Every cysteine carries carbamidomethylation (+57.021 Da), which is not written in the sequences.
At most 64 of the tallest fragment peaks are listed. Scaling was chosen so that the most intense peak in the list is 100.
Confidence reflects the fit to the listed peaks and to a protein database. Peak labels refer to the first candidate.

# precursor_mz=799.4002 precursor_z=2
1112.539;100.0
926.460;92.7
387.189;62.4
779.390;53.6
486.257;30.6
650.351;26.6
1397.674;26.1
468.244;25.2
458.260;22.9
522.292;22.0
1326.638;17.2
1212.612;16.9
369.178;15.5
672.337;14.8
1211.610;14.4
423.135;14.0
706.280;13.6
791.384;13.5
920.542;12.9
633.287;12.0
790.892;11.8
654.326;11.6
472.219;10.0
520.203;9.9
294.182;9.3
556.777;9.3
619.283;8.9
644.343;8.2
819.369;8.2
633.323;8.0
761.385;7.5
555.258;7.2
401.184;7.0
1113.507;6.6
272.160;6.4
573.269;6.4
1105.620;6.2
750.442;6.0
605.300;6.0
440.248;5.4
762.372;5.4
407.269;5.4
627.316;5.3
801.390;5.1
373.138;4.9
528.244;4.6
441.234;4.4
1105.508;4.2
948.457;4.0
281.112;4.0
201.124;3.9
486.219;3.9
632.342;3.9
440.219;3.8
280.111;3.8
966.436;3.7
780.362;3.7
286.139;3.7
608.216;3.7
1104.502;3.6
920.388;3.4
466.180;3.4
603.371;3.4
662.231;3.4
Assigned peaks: 201.124 -> b2, 272.160 -> b3, 286.139 -> internal VAD, 294.182 -> y2, 369.178 -> b4-H2O, 373.138 -> internal EQD, 387.189 -> b4, 401.184 -> internal DVW, 407.269 -> y3, 458.260 -> a5, 468.244 -> b5-H2O, 472.219 -> internal ADVW, 486.219 -> internal EQDI, 486.257 -> b5, 520.203 -> internal FEQD, 522.292 -> y4, 556.777 -> y8^2, 632.342 -> y5-H2O, 633.323 -> y5-NH3, 644.343 -> a6, 650.351 -> y5, 654.326 -> b6-H2O, 672.337 -> b6, 761.385 -> y6-H2O, 762.372 -> y6-NH3, 779.390 -> y6, 790.892 -> precursor-NH3^2, 801.390 -> b7-H2O, 926.460 -> y7, 948.457 -> b8, 1112.539 -> y8, 1211.610 -> y9, 1212.612 -> y9 iso1, 1326.638 -> y10, 1397.674 -> y11
Assignment: TVADVWFEQDIFK
Est. probability: 0.99
Chemical formula: C76H108N16O22 | Calculated mass: 1596.7824 Da | Bonds covered: 10 of 12 | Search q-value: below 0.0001 | Precursor neutral mass: 1596.786 Da | Residues the ladder does not order: T1-V2, F12-K13

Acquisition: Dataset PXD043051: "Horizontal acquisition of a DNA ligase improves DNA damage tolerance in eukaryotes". Organism: Adineta vaga. The sample: material: whole animal soluble protein extract. The peptides come from proteins digested with trypsin. Tandem mass spectra were obtained on timsTOF Pro.